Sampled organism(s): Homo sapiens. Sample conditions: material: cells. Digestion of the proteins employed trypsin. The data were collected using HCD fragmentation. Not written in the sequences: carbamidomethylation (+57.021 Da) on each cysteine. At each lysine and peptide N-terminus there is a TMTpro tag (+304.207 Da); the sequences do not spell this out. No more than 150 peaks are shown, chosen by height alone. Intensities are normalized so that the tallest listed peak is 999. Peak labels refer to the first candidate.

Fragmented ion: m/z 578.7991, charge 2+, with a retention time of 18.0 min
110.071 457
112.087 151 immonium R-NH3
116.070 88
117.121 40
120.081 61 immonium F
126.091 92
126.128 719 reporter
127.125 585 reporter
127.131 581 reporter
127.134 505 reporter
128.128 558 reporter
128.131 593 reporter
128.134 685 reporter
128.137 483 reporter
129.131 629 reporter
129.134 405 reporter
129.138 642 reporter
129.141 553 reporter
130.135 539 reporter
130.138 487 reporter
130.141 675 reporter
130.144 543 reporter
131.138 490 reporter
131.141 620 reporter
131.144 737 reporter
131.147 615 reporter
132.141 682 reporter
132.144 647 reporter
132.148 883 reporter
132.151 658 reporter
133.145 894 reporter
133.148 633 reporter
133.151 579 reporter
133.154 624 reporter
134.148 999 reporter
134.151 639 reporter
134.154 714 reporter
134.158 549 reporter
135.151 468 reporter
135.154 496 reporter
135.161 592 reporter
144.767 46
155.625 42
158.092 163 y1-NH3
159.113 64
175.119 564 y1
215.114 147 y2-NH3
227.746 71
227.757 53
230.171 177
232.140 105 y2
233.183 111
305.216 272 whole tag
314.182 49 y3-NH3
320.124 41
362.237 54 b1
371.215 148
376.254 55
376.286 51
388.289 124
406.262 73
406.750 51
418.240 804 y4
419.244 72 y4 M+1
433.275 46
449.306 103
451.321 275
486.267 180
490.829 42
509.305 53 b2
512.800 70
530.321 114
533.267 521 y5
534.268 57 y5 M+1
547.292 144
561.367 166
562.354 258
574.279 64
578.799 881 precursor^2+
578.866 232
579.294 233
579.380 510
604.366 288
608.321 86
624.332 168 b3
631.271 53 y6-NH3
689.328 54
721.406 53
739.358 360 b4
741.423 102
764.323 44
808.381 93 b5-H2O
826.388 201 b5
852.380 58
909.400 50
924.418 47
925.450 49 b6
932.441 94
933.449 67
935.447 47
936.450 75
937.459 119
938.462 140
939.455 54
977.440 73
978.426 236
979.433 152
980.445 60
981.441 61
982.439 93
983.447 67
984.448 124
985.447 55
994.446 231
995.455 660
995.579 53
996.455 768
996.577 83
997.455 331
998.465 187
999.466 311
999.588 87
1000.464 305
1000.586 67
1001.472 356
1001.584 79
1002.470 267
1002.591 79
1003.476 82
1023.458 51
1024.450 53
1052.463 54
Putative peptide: GFDDSVGR - very high, 99%
Mods: only the fixed ones; Formula: C43[13C]7H78N12[15N]2O17; Precursor error: -0.7 ppm; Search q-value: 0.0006; Protein: Nonsense-mediated mRNA decay factor SMG8 (SMG8, Q8ND04); Position in protein: 426-433; Protein's organism: Homo sapiens; Measured neutral mass: 1155.584 Da